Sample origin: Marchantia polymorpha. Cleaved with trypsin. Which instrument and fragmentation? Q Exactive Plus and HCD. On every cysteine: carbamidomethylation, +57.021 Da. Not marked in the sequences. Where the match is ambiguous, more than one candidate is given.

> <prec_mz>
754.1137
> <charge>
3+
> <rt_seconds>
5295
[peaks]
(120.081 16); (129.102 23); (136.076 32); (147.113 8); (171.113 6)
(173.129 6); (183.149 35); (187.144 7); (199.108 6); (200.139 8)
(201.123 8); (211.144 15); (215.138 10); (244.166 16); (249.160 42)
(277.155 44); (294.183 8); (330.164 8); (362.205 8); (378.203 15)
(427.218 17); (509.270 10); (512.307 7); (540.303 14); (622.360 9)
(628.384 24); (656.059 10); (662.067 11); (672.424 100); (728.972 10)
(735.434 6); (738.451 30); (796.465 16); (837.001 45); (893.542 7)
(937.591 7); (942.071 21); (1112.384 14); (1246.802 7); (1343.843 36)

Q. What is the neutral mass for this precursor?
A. The calculation (m/z − 1.00728) × 3 returns 2259.319 Da.

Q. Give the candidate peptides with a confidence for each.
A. {"YLTPISELPPVLAKPVALNPK": "99%"}

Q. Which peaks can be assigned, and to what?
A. {"147.113": "y1", "244.166": "y2", "738.451": "y7", "937.591": "y9", "1343.843": "y13", "672.424": "y13^2", "728.972": "y14^2", "837.001": "y16^2", "893.542": "y17^2", "942.071": "y18^2", "628.384": "y18^3", "662.067": "y19^3", "277.155": "b2", "378.203": "b3", "129.102": "y1-H2O", "249.160": "a2", "171.113": "int VA", "173.129": "int IS-CO", "183.149": "int PI-CO", "187.144": "int LT-CO", "199.108": "int TP", "200.139": "int AK", "201.123": "int IS", "211.144": "int PI", "215.138": "int LT", "294.183": "int PPV", "330.164": "int ISE", "427.218": "int PISE", "540.303": "int PISEL", "136.076": "immonium Y"}